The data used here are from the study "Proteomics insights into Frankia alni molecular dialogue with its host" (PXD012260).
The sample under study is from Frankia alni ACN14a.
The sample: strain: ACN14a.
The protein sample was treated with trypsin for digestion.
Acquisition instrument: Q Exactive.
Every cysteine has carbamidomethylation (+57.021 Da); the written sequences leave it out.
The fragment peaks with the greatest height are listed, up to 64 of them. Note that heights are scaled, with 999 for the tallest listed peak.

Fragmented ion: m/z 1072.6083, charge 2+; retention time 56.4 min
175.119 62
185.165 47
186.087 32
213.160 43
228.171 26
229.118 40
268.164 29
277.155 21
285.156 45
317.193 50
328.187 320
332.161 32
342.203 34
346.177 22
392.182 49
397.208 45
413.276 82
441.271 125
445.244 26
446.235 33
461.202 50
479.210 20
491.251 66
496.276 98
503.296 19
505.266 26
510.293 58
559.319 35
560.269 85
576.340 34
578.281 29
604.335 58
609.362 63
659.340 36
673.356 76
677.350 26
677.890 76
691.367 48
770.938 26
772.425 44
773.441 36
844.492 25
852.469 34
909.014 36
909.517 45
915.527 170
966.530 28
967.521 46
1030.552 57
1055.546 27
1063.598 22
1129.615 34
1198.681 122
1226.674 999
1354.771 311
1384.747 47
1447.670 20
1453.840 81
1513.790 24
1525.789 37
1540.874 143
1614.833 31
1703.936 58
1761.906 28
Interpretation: VIDLYSVKPVDAATLLEAAR, probability 90%
Formula: C97H162N24O30 | Monoisotopic mass: 2143.1889 Da | Precursor error: +6.1 ppm | Share of listed intensity explained: 74% | Cleavages seen: 15 of 19 | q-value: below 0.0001 | Observed mass: 2143.202 Da | Order not fixed by the main ion series: V1-I2, A13-L15
Annotated peaks:
* 175.119 = y1
* 317.193 = y3
* 446.235 = y4
* 559.319 = y5
* 844.492 = y8
* 915.527 = y9
* 1030.552 = y10
* 1129.615 = y11
* 1226.674 = y12
* 1354.771 = y13
* 677.890 = y13++
* 1453.840 = y14
* 1540.874 = y15
* 770.938 = y15++
* 1703.936 = y16
* 852.469 = y16++
* 909.014 = y17++
* 966.530 = y18++
* 213.160 = b2
* 328.187 = b3
* 441.271 = b4
* 604.335 = b5
* 691.367 = b6
* 673.356 = b6-H2O
* 772.425 = b7-H2O
* 185.165 = a2
* 413.276 = a4
* 576.340 = a5
* 1063.598 = parent-H2O++
* 228.171 = VK internal
* 229.118 = ID internal
* 277.155 = LY internal
* 342.203 = IDL internal
* 392.182 = DLY internal
* 505.266 = IDLY internal
* 909.517 = y17++ isotope